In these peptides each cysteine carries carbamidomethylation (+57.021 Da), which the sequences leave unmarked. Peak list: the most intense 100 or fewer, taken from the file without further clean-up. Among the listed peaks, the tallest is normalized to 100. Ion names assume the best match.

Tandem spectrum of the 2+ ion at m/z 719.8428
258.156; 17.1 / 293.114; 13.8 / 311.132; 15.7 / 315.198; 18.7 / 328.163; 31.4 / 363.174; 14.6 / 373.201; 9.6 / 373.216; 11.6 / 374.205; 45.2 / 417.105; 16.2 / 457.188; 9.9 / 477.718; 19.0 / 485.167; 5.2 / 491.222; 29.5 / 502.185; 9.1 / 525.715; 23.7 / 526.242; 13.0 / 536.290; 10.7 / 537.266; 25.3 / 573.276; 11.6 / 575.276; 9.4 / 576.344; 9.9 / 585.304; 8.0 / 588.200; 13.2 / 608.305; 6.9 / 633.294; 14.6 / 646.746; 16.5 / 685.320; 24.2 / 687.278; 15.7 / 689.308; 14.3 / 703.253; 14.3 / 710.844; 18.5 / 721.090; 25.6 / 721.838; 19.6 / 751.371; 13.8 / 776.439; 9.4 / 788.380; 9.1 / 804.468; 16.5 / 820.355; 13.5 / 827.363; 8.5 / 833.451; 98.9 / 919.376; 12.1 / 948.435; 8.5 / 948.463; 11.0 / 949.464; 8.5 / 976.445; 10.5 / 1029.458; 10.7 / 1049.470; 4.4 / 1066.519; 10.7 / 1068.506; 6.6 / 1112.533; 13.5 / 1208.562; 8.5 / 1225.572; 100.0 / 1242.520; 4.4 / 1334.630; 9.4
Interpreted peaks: 311.132 (b3-NH3+), 328.163 (b3+), 373.201 (y3+), 374.205 (LYP internal), 491.222 (b4+), 710.844 (p-H2O++), 833.451 (y7+), 948.463 (y8+), 949.464 (y8+ 13C), 1049.470 (b9-NH3+), 1208.562 (y10-NH3+), 1225.572 (y10+)
Peptide matches:
* NVNYDPSLYPEK: 0.90
Mods: none
Formula: C65H95N15O22
Calculated monoisotopic mass: 1437.6776 Da
Error: -4.6 ppm
Matched intensity: 40%
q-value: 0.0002
Protein's organism: Flavobacterium johnsoniae
Order not fixed by the main ion series: N1-V2, P6-Y9, P10-K12

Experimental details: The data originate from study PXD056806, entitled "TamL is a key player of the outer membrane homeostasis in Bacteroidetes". The sample analysed here came from Flavobacterium johnsoniae. The sample: medium: CYE medium. Proteolytic enzyme: trypsin. MS used: timsTOF Pro.